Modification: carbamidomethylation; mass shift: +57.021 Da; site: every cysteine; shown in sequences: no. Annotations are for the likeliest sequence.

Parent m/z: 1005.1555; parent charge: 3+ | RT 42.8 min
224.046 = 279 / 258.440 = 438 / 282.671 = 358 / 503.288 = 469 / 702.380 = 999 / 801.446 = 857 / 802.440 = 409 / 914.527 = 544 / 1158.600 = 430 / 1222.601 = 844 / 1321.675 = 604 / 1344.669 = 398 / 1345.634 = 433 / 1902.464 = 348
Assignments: {"503.288": "y4", "702.380": "y6", "801.446": "y7", "914.527": "y8", "1158.600": "y10", "1344.669": "y12"}
Hits:
  TVALSIVDPSSYSDYAADDEIVAQDLQK (60%)

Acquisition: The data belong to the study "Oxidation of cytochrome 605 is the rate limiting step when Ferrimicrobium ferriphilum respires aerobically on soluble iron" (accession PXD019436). Species of origin: Ferrimicrobium acidiphilum DSM 19497. Conditions of this sample: strain: DSM 19497; material: cells. The digestion used trypsin. The instrument in this experiment was Orbitrap Fusion; ions were fragmented by HCD.